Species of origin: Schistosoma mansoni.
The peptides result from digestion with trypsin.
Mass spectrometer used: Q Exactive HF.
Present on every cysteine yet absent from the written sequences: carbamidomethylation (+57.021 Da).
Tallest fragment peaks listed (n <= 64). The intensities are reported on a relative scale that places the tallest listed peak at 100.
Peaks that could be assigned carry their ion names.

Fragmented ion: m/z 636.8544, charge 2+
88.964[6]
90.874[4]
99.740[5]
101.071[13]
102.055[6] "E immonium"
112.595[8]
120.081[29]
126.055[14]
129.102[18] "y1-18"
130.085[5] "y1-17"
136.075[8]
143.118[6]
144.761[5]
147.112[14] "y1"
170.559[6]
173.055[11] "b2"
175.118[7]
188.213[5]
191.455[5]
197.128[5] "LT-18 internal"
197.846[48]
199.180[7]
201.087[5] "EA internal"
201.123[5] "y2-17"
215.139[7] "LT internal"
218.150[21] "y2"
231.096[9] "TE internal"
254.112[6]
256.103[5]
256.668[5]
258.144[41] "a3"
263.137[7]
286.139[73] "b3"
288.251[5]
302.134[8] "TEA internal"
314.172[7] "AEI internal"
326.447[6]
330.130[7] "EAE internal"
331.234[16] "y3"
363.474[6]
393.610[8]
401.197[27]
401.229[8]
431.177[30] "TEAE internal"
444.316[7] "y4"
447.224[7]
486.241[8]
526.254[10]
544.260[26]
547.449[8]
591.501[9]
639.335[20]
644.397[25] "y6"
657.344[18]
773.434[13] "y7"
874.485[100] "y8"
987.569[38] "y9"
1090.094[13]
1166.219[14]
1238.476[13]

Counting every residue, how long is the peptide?
Its length is 12 residues.

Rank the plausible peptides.
DGLLTEAEIIAK
Estimated confidence: 0.99
Close rivals: none found

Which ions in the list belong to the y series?
y1, y2, y3, y4, y6, y7, y8 and y9.

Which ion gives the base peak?
At m/z 874.485 the ion is y8, which denotes the last 8 residues (TEAEIIAK), charge 1+.

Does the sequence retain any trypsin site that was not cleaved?
There are none.